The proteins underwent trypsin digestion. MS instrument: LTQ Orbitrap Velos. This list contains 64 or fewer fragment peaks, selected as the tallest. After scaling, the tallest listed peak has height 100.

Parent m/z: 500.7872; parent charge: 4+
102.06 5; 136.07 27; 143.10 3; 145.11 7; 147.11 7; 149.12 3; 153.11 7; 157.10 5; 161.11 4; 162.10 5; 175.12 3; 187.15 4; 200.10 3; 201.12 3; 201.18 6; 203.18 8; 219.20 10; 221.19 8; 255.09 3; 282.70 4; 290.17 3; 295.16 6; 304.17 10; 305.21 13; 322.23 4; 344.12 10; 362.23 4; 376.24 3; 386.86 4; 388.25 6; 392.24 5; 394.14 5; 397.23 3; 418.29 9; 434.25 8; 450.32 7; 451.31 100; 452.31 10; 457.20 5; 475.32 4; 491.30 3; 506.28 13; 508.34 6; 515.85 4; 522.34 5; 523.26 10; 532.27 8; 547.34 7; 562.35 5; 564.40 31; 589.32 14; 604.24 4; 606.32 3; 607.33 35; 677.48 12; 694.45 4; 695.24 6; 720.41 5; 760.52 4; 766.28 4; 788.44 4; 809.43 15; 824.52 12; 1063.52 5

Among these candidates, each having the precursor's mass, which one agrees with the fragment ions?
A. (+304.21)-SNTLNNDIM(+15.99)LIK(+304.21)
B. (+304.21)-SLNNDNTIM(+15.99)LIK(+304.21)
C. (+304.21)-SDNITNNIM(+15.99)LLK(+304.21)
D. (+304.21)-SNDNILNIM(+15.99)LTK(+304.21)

A

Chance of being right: 0.99
Peak assignments:
y1 451.31
b3 607.33
y2 564.40
b3-H2O 589.32
b2 506.28
whole tag 305.21
y3 677.48
y4 824.52
internal-NND 344.12
internal-LNND 457.20
b4 720.41
b1 392.24
b7 1063.52
y2²⁺ 282.70
y4-CH4SO 760.52